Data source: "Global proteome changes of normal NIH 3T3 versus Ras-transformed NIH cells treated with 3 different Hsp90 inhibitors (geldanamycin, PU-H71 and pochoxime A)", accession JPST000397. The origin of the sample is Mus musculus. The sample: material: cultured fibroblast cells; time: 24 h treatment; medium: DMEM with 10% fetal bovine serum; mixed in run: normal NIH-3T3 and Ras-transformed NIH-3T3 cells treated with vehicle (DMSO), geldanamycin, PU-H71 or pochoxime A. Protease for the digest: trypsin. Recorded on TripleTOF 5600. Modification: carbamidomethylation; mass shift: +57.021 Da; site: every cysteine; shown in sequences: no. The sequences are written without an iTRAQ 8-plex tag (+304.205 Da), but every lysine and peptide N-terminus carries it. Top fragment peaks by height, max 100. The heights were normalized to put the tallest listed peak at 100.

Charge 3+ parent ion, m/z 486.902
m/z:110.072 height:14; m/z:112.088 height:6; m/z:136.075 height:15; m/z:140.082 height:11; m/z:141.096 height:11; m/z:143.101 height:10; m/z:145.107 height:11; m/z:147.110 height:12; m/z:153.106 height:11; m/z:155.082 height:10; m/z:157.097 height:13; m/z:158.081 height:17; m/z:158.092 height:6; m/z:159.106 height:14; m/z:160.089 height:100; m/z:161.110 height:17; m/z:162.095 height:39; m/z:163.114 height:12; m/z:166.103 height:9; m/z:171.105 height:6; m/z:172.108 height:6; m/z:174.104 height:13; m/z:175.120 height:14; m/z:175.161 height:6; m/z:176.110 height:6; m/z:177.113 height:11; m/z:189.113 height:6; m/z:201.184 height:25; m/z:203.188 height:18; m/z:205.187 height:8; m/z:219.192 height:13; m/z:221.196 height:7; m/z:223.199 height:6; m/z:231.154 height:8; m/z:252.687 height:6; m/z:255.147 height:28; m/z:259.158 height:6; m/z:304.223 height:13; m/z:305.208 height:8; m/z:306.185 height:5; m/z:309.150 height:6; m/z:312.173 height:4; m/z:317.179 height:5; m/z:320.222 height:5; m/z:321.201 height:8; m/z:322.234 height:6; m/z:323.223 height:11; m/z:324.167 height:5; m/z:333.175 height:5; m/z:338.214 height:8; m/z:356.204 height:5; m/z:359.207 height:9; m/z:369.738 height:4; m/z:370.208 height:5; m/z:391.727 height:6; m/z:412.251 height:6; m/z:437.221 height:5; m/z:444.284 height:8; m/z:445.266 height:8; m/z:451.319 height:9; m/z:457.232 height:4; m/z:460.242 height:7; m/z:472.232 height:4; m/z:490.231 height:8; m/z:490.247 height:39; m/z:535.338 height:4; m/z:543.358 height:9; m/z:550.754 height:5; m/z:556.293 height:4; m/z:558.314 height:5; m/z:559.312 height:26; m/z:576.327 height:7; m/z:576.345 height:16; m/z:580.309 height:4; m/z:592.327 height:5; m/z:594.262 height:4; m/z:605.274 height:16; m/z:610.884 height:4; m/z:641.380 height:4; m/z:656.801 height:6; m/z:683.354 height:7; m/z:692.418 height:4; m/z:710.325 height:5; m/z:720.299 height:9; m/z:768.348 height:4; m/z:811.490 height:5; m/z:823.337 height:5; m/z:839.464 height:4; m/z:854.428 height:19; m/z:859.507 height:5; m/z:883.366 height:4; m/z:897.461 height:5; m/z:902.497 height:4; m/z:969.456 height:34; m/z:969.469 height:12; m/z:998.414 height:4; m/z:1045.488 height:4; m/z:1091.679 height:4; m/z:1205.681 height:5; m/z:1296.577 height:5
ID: RDYDDMSPR
Probability correct: 99%
Modified residues: only the fixed ones
Calculated mass: 1457.6876 Da
Explained intensity: 26%
Bond coverage: 7 of 8
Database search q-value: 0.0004
Protein match: Heterogeneous nuclear ribonucleoprotein K (Hnrnpk, P61979)
Protein positions: 278-286
Observed mass: 1457.684 Da
Order not fixed by the main ion series: R1-D2
Peak assignments: y1 = 175.120, y3 = 359.207, y4 = 490.247, y5 = 605.274, y6 = 720.299, y7 = 883.366, b2 = 576.345, b3++ = 370.208, b4 = 854.428, b5 = 969.456, b6++ = 550.754, b7++ = 594.262, y1-NH3 = 158.092, y2-NH3 = 255.147, y4-H2O = 472.232, b2-NH3 = 559.312, Imm-R-NH3 = 112.088, Imm-Y = 136.075